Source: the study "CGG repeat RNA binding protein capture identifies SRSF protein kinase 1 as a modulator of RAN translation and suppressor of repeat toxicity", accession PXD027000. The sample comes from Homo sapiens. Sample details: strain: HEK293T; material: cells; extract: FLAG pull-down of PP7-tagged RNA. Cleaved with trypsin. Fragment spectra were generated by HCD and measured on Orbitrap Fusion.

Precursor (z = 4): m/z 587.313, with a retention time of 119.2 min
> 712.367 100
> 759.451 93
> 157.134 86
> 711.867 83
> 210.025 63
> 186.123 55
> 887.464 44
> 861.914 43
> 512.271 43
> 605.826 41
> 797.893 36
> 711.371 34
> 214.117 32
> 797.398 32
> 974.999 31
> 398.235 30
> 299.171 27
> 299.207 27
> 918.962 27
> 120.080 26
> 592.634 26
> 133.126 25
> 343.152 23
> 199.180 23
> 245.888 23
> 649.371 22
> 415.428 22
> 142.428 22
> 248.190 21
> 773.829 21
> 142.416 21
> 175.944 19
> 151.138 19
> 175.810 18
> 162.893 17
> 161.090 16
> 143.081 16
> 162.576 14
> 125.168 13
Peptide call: AINVLLEGNPDTHSWEMVGK(+4.03)K(+4.03) (fairly confident, 90%)
Chemical formula: C103H156[2H]8N28O32S
Theoretical neutral mass: 2345.2289 Da
Intensity explained: 41%
Cleavages seen: 7 of 20
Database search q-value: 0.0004
Source protein: Ubiquitin-associated protein 2-like (UBAP2L, Q14157)
Order taken from the database: A1-N3, G8-N9, P10-D11, T12-K20
Ions assigned: {"712.367": "y12^2 13C", "157.134": "a2", "711.867": "y12^2", "861.914": "y15^2", "605.826": "y10^2", "797.893": "y14^2 13C", "797.398": "y14^2", "974.999": "y17^2", "398.235": "b4", "299.171": "b3", "133.126": "y1-H2O", "151.138": "y1"}